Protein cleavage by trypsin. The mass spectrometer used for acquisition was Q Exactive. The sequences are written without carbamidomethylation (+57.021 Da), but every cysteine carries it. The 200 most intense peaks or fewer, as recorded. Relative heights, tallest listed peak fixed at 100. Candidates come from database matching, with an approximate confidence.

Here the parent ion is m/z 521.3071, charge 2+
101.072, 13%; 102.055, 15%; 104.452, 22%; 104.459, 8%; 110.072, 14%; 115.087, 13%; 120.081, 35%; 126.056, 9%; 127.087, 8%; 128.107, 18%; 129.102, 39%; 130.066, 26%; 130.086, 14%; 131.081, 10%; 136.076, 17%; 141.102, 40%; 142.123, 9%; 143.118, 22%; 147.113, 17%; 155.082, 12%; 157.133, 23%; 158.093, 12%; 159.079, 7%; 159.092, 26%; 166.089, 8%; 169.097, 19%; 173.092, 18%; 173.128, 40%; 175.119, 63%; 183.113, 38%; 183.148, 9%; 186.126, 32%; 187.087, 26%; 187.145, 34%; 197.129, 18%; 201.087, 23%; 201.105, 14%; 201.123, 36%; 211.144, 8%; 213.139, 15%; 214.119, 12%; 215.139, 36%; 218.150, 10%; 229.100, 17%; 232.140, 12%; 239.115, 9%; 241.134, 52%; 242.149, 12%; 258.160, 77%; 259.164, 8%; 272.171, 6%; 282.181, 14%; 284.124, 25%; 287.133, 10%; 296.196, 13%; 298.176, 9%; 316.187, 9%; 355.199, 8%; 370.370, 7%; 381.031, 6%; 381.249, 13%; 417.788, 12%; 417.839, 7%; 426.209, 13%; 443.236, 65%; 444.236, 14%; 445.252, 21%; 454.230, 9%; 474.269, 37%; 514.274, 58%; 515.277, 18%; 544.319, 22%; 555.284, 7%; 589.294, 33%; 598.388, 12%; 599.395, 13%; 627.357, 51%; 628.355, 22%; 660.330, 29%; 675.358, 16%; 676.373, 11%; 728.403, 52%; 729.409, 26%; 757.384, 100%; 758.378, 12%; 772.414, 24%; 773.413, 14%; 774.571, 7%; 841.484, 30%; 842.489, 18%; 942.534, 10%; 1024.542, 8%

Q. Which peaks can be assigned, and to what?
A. {"175.119": "y1 +R", "232.140": "y2 +G", "443.236": "y4 +PN", "514.274": "y5 +A", "627.357": "y6 +L", "728.403": "y7 +T", "841.484": "y8 +L", "942.534": "y9 +T", "201.123": "b2 +VT", "158.093": "y1-NH3", "426.209": "y4-NH3", "183.113": "b2-H2O", "296.196": "b3-H2O", "173.128": "a2", "282.181": "int. LAP", "298.176": "int. TLT-H2O", "316.187": "int. TLT", "444.236": "y4 M+1", "515.277": "y5 M+1", "628.355": "y6 M+1", "729.409": "y7 M+1", "842.489": "y8 M+1"}

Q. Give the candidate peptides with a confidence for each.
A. VTLTLAPNGR - 99%
Likely also present: WVPADVAER/2 at m/z 521.77, with y4 474.269, y5 589.294, y6 660.330, y7 757.384